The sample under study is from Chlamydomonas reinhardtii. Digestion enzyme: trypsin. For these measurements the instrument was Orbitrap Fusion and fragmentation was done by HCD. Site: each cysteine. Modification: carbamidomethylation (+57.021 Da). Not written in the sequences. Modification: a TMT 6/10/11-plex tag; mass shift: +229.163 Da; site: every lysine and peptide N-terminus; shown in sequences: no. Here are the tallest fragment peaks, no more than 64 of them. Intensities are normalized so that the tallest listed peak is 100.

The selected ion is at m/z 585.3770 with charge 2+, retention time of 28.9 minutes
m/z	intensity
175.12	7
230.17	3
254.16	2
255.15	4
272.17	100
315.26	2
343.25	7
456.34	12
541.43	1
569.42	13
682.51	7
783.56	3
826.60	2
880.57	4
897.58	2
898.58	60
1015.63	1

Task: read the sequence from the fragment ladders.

Precursor m/z = 585.3770, charge = 2+, neutral mass = 1168.739 Da.

We read the b series from the N-terminus, starting from a proton (1.007):
b1 343.25: +342.24 = L/I with the terminal +229.16
b2 456.34: +113.09 = L/I
b3 569.42: +113.08 = L/I
b4 682.51: +113.09 = L/I
b5 783.56: +101.05 = T
b6 898.58: +115.02 = D
From the end of the b ladder to the whole peptide (MH+, less water): 253.16 = a gap, perhaps P + R

These steps get as far as LLLLTD<253.16>, leaving the gaps open. L is written for L/I.

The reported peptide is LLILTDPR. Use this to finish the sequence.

The gap of 253.16 is PR, calculated 253.154.
Its calculated mass is 1168.738 Da, and the precursor gives 1168.739.

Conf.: 99%
Interpreted peaks: y1+ (175.12), y2+ (272.17), b1+ (343.25), b2+ (456.34), b3+ (569.42), b4+ (682.51), b5+ (783.56), b6+ (898.58), y2-H2O+ (254.16), y2-NH3+ (255.15), b6-H2O+ (880.57), a1+ (315.26), a3+ (541.43), cleaved tag (230.17)